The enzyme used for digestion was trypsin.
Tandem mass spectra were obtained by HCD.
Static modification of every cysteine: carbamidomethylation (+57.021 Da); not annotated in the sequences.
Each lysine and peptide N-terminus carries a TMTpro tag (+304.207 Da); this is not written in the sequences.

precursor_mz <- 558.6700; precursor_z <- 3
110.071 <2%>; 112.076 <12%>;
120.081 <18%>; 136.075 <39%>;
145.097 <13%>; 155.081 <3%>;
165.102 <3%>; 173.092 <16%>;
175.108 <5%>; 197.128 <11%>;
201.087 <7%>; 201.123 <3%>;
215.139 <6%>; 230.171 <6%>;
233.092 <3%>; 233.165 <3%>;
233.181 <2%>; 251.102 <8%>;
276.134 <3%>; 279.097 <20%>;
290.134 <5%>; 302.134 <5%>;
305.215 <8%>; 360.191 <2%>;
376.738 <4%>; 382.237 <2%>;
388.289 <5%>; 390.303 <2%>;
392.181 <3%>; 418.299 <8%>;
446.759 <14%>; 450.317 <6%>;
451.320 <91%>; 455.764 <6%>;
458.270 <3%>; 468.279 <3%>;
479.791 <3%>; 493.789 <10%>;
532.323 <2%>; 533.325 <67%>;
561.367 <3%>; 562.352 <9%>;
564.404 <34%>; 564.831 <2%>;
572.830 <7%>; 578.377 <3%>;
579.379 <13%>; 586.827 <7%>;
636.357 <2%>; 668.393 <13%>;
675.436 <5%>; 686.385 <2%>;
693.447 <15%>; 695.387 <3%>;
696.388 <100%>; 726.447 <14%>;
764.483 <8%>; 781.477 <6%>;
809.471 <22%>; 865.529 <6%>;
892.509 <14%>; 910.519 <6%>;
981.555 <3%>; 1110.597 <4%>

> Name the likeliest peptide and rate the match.
LDYITAEIK
Confidence: confident

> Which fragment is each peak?
451.32: y1 +K; 564.40: y2 +I; 693.45: y3 +E; 764.48: y4 +A; 865.53: y5 +T; 418.30: b1 +L; 533.33: b2 +D; 696.39: b3 +Y; 809.47: b4 +I; 910.52: b5 +T; 981.56: b6 +A; 1110.60: b7 +E; 675.44: y3-H2O; 892.51: b5-H2O; 390.30: a1; 668.39: a3; 781.48: a4; 145.10: internal-TA-CO; 155.08: internal-TA-H2O; 173.09: internal-TA; 197.13: internal-IT-H2O; 201.09: internal-AE; 215.14: internal-IT; 251.10: internal-DY-CO; 279.10: internal-DY; 302.13: internal-TAE; 392.18: internal-DYI; 136.08: imm(Y); 305.22: cleaved tag

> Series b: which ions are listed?
b1, b2, b3, b4, b5, b6 and b7.

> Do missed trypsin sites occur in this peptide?
Zero missed sites.

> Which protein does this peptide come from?
Prefoldin subunit 6 (PFDN6, O15212), residues 80 to 88.

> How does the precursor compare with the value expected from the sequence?
A theoretical m/z of 558.6705 puts the error at -0.9 ppm.